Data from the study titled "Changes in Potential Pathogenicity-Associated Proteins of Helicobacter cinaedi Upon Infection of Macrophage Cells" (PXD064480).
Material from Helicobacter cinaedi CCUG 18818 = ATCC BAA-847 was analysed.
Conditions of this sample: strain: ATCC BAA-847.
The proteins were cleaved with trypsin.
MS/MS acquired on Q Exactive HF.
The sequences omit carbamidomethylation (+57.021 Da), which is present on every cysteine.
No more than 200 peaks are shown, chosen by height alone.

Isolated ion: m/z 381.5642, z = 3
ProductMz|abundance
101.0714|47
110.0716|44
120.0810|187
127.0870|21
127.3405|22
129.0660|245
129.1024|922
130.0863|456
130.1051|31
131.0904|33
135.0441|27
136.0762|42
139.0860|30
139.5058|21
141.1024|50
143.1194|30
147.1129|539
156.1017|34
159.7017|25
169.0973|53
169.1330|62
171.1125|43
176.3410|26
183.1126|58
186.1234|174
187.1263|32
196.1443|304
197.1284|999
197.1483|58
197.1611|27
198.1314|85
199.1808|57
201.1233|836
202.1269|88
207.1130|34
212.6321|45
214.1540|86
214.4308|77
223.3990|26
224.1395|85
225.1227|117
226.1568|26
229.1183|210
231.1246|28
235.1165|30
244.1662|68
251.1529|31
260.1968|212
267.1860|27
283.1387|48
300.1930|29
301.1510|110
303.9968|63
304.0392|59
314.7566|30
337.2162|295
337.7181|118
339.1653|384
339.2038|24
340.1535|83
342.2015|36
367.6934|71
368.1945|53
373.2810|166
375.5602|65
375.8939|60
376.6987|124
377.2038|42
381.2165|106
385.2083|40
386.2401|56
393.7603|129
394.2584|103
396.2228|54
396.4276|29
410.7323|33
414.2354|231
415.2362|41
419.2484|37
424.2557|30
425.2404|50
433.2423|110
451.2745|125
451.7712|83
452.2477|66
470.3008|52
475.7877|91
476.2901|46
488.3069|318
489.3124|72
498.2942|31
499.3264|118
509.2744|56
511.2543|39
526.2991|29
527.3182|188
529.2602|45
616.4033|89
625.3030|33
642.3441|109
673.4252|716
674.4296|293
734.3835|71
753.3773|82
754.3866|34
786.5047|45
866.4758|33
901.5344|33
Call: QIDIGKDLLK
How sure: 0.99
PTMs: none; Calculated mass: 1141.6707 Da; Precursor error: +0.1 ppm; Explained intensity: 64%; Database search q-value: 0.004; Measured neutral mass: 1141.671 Da; Order taken from the database: Q1-I2
Fragment ions:
mz,ion
101.0714,a1
129.1024,y1-H2O
130.0863,y1-NH3
130.1051,y1-H2O iso1
131.0904,y1-NH3 iso1
143.1194,internal IG-CO
147.1129,y1
171.1125,internal IG
186.1234,internal GK
187.1263,internal GK iso1
201.1233,internal ID-CO
202.1269,internal ID-CO iso1
214.1540,a2
224.1395,b2-H2O
225.1227,b2-NH3
229.1183,internal ID
260.1968,y2
300.1930,y5-NH3++
301.1510,internal GKD
337.2162,y6++
337.7181,y6++ iso1
339.1653,b3-H2O
340.1535,b3-NH3
342.2015,internal IDI
373.2810,y3
375.5602,precursor-H2O+++
375.8939,precursor-H2O+++ iso1
376.6987,b7-H2O++
377.2038,b7-H2O++ iso1
393.7603,y7++
394.2584,y7++ iso1
414.2354,internal DIGK
415.2362,internal DIGK iso1
433.2423,b8-H2O++
451.2745,y8++
452.2477,b4-H2O
470.3008,y4-H2O
488.3069,y4
489.3124,y4 iso1
509.2744,b5-H2O
616.4033,y5
673.4252,y6
674.4296,y6 iso1
753.3773,b7-NH3
754.3866,b7-NH3 iso1
786.5047,y7
901.5344,y8